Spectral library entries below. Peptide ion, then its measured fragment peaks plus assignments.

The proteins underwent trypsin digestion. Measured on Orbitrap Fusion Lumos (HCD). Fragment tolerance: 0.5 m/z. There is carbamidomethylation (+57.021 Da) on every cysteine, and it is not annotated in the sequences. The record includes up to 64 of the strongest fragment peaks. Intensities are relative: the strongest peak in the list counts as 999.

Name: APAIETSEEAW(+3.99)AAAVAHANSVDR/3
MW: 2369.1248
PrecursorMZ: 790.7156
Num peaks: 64
169.06 582 b2
175.11 164 y1
240.13 669 b3
282.17 199
325.23 368
353.33 250 b4
399.84 287 y7(2+)
411.24 235
435.32 137 y8(2+)
482.33 200 b5
520.37 140 y10(2+)
555.90 205 y11(2+)
590.38 186 y5
591.38 168
631.12 142 b12(2+)
661.38 469 y6
662.38 156 y6 M+1
686.59 179 y13(2+)
722.07 220 y14(2+)
761.42 137
767.45 338 y22(3+)
784.95 118 precursor-H2O(3+)
786.66 163 y15(2+)
798.45 682 y7
799.43 313
800.38 101
851.07 279 y16(2+)
852.28 98
869.49 999 y8
870.44 496 y8 M+1
885.61 100 y17-H2O(2+)
894.67 398 y17(2+)
895.70 103
928.47 176 b9
929.39 96 b9 M+1
936.62 175
945.27 619 y18(2+)
946.13 253
968.54 540 y9
969.52 223 y9 M+1
999.54 158 b10
1000.63 330
1001.48 166
1009.77 697 y19(2+)
1010.64 311
1039.56 623 y10
1040.53 335 y10 M+1
1041.57 100
1066.36 387 y20(2+)
1067.22 151
1092.76 126 y21-H2O(2+)
1093.60 98
1101.81 281 y21(2+)
1102.67 158
1110.62 701 y11
1111.59 430 y11 M+1
1112.56 121
1181.65 524 y12
1182.63 313 y12 M+1
1183.67 97
1371.70 310 y13
1372.69 212 y13 M+1
1442.77 189 y14
1443.77 96 y14 M+1
Confidence: fairly confident, 90%